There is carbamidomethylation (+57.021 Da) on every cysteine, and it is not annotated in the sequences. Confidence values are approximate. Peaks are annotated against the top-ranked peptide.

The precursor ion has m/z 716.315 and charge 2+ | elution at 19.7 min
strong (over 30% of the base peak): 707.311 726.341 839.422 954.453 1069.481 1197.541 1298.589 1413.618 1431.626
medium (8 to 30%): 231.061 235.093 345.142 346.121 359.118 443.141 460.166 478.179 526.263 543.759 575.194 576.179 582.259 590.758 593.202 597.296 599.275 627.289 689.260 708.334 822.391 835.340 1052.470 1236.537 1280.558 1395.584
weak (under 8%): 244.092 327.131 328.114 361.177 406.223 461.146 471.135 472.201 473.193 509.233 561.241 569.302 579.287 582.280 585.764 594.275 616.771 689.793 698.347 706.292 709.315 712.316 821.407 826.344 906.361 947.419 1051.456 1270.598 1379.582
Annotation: 1197.541 (b11+), 839.422 (b8+), 1069.481 (b10+), 1298.589 (b12+), 1431.626 (p+), 726.341 (b7+), 954.453 (b9+), 707.311 (p-H2O++), 597.296 (b6+), 235.093 (y2+), 590.758 (b11-NH3++), 526.263 (b5+), 575.194 (y5-H2O+), 460.166 (y4-H2O+), 599.275 (b11++), 576.179 (y5-NH3+), 593.202 (y5+), 689.260 (y6-NH3+), 345.142 (y3-H2O+), 1052.470 (b10-NH3+), 359.118 (int(DDQ)), 231.061 (int(DD)), 478.179 (y4+), 822.391 (b8-NH3+), 346.121 (y3-NH3+), 708.334 (b7-H2O+), 835.340 (y7+), 1051.456 (b10-H2O+), 1270.598 (a12+), 906.361 (y8+), 709.315 (b7-NH3+), 461.146 (y4-NH3+), 706.292 (y6+), 472.201 (int(IDDQ)), 698.347 (a7+), 579.287 (b6-H2O+), 244.092 (int(DQ)), 821.407 (b8-H2O+), 569.302 (a6+), 509.233 (b5-NH3+)
Best hit: KNGPEAEIDDQTD
How sure: 99%
Close rivals: none in contention
Elemental formula: C57H90N16O27
Cleavages seen: 8 of 12
Source protein: UPF0339 protein CC_2965 (CC_2965, Q9A478)
Location: 47-59
Protein's organism: Caulobacter vibrioides
Observed mass: 1430.615 Da
Stretches of unproven order: K1-E5

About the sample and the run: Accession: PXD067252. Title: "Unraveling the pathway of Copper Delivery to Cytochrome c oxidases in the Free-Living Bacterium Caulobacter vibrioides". Biological source: Caulobacter vibrioides NA1000. Recorded for this sample: strain: NA1000; material: whole cells. Proteolysis was carried out with trypsin. Instrument for these spectra: timsTOF Pro.